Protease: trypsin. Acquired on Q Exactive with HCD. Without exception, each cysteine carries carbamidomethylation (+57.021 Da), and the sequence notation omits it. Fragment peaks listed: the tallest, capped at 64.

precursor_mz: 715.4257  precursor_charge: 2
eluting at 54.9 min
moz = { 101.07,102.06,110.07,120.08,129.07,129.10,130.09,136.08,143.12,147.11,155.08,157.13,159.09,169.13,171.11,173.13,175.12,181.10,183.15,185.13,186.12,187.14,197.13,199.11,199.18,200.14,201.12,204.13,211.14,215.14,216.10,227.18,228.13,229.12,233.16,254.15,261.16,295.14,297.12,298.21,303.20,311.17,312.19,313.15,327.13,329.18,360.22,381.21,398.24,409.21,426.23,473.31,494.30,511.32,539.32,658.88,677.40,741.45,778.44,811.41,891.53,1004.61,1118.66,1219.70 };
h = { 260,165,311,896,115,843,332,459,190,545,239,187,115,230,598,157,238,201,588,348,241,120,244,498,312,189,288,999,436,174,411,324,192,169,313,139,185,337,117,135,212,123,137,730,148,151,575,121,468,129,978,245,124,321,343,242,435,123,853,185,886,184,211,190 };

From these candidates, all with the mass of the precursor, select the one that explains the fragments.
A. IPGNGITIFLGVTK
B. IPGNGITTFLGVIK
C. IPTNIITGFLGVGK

Answer: C
Count the b and y ions that match: 4 for A, 4 for B and 16 for C.

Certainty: high
Matched peaks:
m/z 147.11: y1
m/z 204.13: y2
m/z 303.20: y3
m/z 360.22: y4
m/z 473.31: y5
m/z 677.40: y7
m/z 778.44: y8
m/z 891.53: y9
m/z 1004.61: y10
m/z 1118.66: y11
m/z 1219.70: y12
m/z 658.88: y13^2
m/z 211.14: b2
m/z 312.19: b3
m/z 426.23: b4
m/z 539.32: b5
m/z 129.10: y1-18
m/z 130.09: y1-17
m/z 186.12: y2-18
m/z 381.21: y8-17^2
m/z 494.30: y10-17^2
m/z 409.21: b4-17
m/z 183.15: a2
m/z 398.24: a4
m/z 511.32: a5
m/z 143.12: int LG-28
m/z 171.11: int LG
m/z 181.10: int PT-18
m/z 187.14: int IT-28
m/z 197.13: int IT-18
m/z 199.11: int PT
m/z 199.18: int II-28
m/z 200.14: int NI-28
m/z 215.14: int IT
m/z 216.10: int TN
m/z 227.18: int II
m/z 228.13: int NI
m/z 233.16: int FL-28
m/z 261.16: int FL
m/z 295.14: int PTN-18
m/z 311.17: int TNI-18
m/z 313.15: int PTN
m/z 329.18: int TNI
m/z 120.08: imm F